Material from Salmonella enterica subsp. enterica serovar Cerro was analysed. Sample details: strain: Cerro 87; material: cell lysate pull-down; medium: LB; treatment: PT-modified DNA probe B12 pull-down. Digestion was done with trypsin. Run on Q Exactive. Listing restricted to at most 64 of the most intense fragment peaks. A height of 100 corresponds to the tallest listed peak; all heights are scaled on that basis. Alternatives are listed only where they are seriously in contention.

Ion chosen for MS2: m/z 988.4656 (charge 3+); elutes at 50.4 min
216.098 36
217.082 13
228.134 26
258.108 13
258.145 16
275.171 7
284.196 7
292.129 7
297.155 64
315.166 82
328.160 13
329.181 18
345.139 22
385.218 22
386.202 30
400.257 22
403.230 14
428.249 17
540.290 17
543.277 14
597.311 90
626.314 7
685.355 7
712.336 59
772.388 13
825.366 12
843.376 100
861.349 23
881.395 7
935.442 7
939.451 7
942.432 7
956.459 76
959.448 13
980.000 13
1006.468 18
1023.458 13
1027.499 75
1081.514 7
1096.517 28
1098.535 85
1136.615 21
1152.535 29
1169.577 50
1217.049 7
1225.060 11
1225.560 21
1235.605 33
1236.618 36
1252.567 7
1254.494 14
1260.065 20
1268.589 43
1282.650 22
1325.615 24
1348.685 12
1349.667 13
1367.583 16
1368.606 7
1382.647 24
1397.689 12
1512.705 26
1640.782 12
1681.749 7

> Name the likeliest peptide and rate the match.
VTNLSEQYQEMKDDLAAALMDGHQQK (secure)

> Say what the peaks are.
216.098 = int. TN, 217.082 = int. SE, 228.134 = int. NL, 258.108 = int. EQ, 258.145 = y2-NH3, 275.171 = y2, 292.129 = int. QY, 297.155 = b3-H2O, 315.166 = b3, 329.181 = int. TNL, 345.139 = int. SEQ, 385.218 = y3-H2O, 386.202 = y3-NH3, 400.257 = a4, 403.230 = y3, 428.249 = b4, 540.290 = y4, 597.311 = y5, 626.314 = b6-H2O, 712.336 = y6, 772.388 = b7, 825.366 = y7-H2O, 843.376 = y7, 935.442 = b8, 939.451 = y8-NH3, 942.432 = y17-NH3²⁺, 956.459 = y8, 1006.468 = y18-NH3²⁺, 1027.499 = y9, 1081.514 = y10-NH3, 1096.517 = y19²⁺, 1098.535 = y10, 1152.535 = y11-NH3, 1169.577 = y11, 1225.060 = y21²⁺, 1225.560 = y21²⁺ iso1, 1260.065 = y22-NH3²⁺, 1268.589 = y22²⁺, 1282.650 = y12, 1397.689 = y13, 1512.705 = y14, 1640.782 = y15, 1681.749 = b14

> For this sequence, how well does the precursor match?
The m/z calculates to 988.4673, so the error is -1.7 ppm.